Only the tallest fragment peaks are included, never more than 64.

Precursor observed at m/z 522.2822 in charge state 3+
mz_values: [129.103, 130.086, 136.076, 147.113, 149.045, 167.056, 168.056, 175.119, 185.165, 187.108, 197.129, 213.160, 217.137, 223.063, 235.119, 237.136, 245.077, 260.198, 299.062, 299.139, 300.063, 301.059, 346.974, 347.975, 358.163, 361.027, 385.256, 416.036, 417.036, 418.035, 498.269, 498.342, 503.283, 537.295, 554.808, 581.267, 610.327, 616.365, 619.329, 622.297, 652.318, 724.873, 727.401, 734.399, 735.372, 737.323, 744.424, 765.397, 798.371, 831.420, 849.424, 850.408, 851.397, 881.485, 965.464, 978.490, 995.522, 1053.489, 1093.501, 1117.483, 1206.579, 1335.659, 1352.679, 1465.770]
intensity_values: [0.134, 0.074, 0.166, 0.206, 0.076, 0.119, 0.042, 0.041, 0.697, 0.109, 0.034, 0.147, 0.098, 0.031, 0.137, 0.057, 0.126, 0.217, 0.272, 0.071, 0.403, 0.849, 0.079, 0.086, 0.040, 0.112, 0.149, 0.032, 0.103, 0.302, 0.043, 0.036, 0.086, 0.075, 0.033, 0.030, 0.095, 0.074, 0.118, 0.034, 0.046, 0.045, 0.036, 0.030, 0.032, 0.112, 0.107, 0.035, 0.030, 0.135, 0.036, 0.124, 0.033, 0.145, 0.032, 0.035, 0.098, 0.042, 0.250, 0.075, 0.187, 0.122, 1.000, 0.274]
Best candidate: VIDELNHQINELK [99%]
Mods: none; Monoisotopic mass: 1563.8257 Da; Intensity explained: 45%; Order taken from the database: N10-E11
Explained peaks:
mz,ion
147.11,y1
260.20,y2
503.28,y4
616.37,y5
744.42,y6
881.49,y7
995.52,y8
498.27,y8(2+)
554.81,y9(2+)
619.33,y10(2+)
1352.68,y11
1465.77,y12
213.16,b2
129.10,y1-H2O
130.09,y1-NH3
727.40,y6-NH3
978.49,y8-NH3
610.33,y10-H2O(2+)
1335.66,y11-NH3
724.87,y12-NH3(2+)
185.17,a2
245.08,internal-DE
358.16,internal-IDE

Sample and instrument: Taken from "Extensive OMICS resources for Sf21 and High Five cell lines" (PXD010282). The study's record names Spodoptera frugiperda and Trichoplusia ni. The sample: strain: High Five; material: cells; extract: tryptic peptides, high pH reversed-phase prefractionated; method: MaxQuant Andromeda peak list, HCD FTMS. Digestion of the proteins employed trypsin. Fragment peaks have been charge-reduced to 1+ wherever their charge could be determined.